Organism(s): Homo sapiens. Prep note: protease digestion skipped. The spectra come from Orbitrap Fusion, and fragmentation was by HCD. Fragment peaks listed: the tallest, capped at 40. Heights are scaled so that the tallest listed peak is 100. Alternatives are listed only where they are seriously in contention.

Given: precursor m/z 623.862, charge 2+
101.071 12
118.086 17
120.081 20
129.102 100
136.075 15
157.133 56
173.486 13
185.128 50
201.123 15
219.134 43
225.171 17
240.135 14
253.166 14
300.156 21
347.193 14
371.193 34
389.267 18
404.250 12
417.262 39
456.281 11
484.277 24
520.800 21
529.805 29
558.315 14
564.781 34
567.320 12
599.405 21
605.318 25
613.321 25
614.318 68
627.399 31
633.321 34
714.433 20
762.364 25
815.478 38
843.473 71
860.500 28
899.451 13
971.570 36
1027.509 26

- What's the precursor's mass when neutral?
  It comes to 1245.709 Da, via (m/z − 1.00728) × 2.

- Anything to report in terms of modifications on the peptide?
  No.

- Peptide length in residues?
  Length: 11 residues.

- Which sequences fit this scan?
  RLFPLSEKSGL (near certain)

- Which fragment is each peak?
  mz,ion
404.25,y4
417.26,b3
627.40,b5
714.43,b6
843.47,b7
971.57,b8
529.81,b9++
558.32,b10++
253.17,b2-NH3
520.80,b9-H2O++
389.27,a3
599.41,a5
815.48,a7
120.08,F immonium